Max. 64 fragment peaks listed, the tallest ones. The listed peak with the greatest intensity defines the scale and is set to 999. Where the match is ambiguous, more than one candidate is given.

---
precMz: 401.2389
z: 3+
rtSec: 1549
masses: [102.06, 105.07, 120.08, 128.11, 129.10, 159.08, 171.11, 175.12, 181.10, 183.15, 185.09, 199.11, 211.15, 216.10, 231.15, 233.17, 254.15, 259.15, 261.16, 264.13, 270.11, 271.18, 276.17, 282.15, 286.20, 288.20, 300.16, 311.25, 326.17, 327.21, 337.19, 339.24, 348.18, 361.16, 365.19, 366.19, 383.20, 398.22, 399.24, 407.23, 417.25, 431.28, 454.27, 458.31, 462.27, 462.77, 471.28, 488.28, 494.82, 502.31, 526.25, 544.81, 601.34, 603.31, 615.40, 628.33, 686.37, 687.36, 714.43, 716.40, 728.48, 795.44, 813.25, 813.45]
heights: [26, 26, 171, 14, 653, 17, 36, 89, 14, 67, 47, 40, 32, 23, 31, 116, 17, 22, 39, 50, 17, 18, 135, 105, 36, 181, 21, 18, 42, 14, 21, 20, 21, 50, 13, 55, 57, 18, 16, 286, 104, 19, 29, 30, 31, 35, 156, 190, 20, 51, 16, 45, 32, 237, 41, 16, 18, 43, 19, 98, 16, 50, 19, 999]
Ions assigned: 175.12 y1 +R | 288.20 y2 +L | 417.25 y3 +E | 488.28 y4 +A | 603.31 y5 +D | 716.40 y6 +L | 813.45 y7 +P | 407.23 y7^2 | 471.28 y8^2 +K | 544.81 y9^2 +F | 261.16 b2 +LF | 271.18 y2-NH3 | 399.24 y3-H2O | 795.44 y7-H2O | 398.22 y7-H2O^2 | 462.27 y8-H2O^2 | 462.77 y8-NH3^2 | 233.17 a2 | 183.15 internal-PL-CO | 211.15 internal-PL | 276.17 internal-FK | 300.16 internal-LDA | 326.17 internal-PLD | 339.24 internal-KPL | 454.27 internal-KPLD | 102.06 immonium E | 120.08 immonium F
Suggested sequence: LFKPLDAELR
How sure: near certain
Alternatives: none
PTMs: none; Calculated mass: 1200.6867 Da; Matched intensity: 65%; Bonds covered: 9 of 9; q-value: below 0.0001; Protein match: Conserved domain protein (DVU_0907, Q72DM2); Protein positions: 4-13; Organism: Nitratidesulfovibrio vulgaris; Precursor neutral mass: 1200.695 Da; Residues whose order the peaks leave open: none
Probably mixed in: SQIFLLAAGRK/3 at m/z 401.91, with 216.10 b2 | 431.28 y4 | 502.31 y5 | 615.40 y6 | 728.48 y7

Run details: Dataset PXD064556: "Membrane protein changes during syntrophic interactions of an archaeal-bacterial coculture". Species listed for the study: Nitratidesulfovibrio vulgaris str. Hildenborough and Methanococcus maripaludis S2. Experimental condition: material: whole cells; medium: CCMA medium, anaerobic, 37 °C; time: stationary phase. Proteins were subjected to digestion with trypsin. Mass spectrometer: Orbitrap Exploris 480. Fragmentation method: HCD.